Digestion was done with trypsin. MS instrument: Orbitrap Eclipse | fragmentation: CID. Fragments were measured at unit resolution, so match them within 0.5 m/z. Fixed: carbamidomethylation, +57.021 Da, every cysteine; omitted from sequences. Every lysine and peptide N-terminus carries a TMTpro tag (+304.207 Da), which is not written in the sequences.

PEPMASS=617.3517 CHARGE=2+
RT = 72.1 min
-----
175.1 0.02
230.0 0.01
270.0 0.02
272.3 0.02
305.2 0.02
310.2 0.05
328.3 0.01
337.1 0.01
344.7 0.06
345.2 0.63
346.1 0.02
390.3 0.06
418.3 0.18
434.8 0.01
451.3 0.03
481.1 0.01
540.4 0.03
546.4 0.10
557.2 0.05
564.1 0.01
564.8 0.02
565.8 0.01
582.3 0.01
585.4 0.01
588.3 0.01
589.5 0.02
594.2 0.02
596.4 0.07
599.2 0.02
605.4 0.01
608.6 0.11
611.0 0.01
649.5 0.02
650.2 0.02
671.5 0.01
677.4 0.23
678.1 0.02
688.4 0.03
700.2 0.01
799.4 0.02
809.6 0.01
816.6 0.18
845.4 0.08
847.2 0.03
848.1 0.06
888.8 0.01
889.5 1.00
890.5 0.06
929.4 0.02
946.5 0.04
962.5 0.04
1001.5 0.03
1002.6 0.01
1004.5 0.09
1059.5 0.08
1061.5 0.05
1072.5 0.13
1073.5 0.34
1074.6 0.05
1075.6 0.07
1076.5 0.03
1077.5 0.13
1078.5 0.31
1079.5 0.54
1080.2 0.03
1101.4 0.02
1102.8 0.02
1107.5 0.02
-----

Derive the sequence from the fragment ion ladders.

The 2+ precursor ion, m/z 617.3517, has neutral mass 1232.689 Da.

y fragments, read from the C-terminus, starting with one water and one proton (19.018):
y(n) 345.2: +326.2 = tentatively Y + Y
y(n) 557.2: +212.0 = maybe D + P, or L/I + V; order not shown
y(n) 688.4: +131.2 = M
Last y ion to whole peptide (MH+): 545.3 = maybe L/I + Q, after taking off the terminal +304.21; order not shown

b ladder as read from the N-terminus, with a proton (1.007) as the base:
b1 418.3: +417.3 = L/I with the terminal +304.21
b2 546.4: +128.1 = Q
b3 677.4: +131.0 = M
b5 889.5: +212.1 = maybe D + P, or L/I + V; order not shown
b6 946.5: +57.0 = G
b7 1059.5: +113.0 = L/I
Spacing between the final b ion and MH+ minus water: 156.2 = R

Partial sequence: LQM[212.1]GLR. Any L could be I.

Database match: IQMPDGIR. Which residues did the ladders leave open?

PD weighs 212.080, for the gap of 212.1.
Its calculated mass is 1232.687 Da, and the precursor gives 1232.689.

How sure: high
Peak annotations: 344.7 is y6++; 345.2 is y3; 390.3 is a1; 418.3 is b1; 540.4 is y5-NH3; 546.4 is b2; 557.2 is y5; 608.6 is prec-H2O++; 677.4 is b3; 688.4 is y6; 889.5 is b5; 890.5 is b5 M+1; 929.4 is b6-NH3; 946.5 is b6; 1059.5 is b7